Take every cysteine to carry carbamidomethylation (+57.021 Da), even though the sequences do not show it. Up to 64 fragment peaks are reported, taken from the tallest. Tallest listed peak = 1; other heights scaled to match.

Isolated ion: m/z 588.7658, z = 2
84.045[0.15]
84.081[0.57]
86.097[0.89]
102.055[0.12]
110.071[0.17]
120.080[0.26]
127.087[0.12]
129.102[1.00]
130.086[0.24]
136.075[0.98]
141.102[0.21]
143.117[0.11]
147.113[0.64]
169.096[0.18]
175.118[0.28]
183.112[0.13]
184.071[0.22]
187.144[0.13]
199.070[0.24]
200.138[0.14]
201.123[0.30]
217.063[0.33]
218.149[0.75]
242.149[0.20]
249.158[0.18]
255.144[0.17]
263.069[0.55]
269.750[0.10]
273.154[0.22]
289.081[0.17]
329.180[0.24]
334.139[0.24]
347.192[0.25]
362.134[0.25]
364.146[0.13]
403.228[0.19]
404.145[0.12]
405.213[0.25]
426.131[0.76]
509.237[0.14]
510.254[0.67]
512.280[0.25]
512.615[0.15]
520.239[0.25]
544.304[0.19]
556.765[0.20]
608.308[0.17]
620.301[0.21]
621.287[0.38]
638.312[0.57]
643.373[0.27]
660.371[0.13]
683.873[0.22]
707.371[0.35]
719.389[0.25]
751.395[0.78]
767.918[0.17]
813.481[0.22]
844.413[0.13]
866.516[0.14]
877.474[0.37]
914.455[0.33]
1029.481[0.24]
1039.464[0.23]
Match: M(ox)DYIQYEAK
Assignment confidence: very high
Calculated monoisotopic mass: 1175.5169 Da; Error: +0.1 ppm; Explained intensity: 64%; Bonds covered: 8 of 8; From protein: Enoyl-CoA hydratase (BATR1942_02560, A0ABM5LUZ2); Protein positions: 1-9; Order taken from the database: none
Assignments: 147.113 (y1), 218.149 (y2), 347.192 (y3), 510.254 (y4), 638.312 (y5), 751.395 (y6), 914.455 (y7), 1029.481 (y8), 263.069 (b2), 426.131 (b3), 129.102 (y1-H2O), 130.086 (y1-NH3), 200.138 (y2-H2O), 201.123 (y2-NH3), 329.180 (y3-H2O), 620.301 (y5-H2O), 621.287 (y5-NH3), 199.070 (b2-CH4SO), 362.134 (b3-CH4SO), 556.765 (p-CH4SO^2+), 242.149 (int IQ), 364.146 (int YEA), 405.213 (int YIQ), 520.239 (int DYIQ), 84.045 (imm(E-H2O)), 84.081 (imm(K-NH3)), 86.097 (imm(L/I)), 102.055 (imm(E)), 136.075 (imm(Y))
Looks chimeric with: GSGVGIVVGTGM(ox)K, 2+, precursor 589.32. Ions: 509.237 (y5), 608.308 (y6), 707.371 (y7), 877.474 (y9)

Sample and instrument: Sample from Bacillus atrophaeus ATCC 9372. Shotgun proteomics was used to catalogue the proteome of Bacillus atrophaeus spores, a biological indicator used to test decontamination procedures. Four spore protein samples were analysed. Sample details: strain: ATCC 9372; material: spores; extract: SDS-PAGE single band, trypsin digest. Proteins were cut into peptides with trypsin. Mass spectrometer: Q Exactive HF.